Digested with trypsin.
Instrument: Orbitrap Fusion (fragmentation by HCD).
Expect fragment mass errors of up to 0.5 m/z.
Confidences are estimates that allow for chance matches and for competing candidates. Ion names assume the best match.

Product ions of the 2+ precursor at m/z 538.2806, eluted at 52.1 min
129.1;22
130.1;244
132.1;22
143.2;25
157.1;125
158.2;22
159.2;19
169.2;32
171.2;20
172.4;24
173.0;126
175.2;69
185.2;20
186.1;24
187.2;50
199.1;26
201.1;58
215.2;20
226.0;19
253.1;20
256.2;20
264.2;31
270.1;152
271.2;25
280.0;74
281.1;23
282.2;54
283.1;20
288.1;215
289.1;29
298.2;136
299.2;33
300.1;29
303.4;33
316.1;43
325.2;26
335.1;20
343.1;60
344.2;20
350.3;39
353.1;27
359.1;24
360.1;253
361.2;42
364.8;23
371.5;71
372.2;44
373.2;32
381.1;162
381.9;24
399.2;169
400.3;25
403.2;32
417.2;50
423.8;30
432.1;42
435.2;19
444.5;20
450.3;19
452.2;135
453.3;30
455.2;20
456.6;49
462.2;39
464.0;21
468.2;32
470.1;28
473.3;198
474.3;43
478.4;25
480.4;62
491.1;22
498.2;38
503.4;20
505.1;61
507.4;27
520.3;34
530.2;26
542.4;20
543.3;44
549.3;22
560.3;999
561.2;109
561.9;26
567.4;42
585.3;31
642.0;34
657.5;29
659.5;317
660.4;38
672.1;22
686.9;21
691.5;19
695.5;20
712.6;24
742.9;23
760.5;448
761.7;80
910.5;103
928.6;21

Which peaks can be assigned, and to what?
175.2 y1
360.1 y3
473.3 y4
560.3 y5
659.5 y6
760.5 y7
381.1 y7(2+)
316.1 b2
417.2 b3
157.1 y1-H2O
298.2 b2-H2O
399.2 b3-H2O
585.3 b5-H2O
288.1 a2
159.2 imm. W
361.2 y3 M+1
400.3 b3-H2O M+1
474.3 y4 M+1
561.2 y5 M+1
660.4 y6 M+1
761.7 y7 M+1

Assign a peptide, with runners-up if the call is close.
EWTVSLGQR (near certain)

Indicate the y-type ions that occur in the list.
y1, y3, y4, y5, y6 and y7.

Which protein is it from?
Crp/Fnr family transcriptional regulator (BK022_05920, A0A1S1P8P8), residues 137 to 145.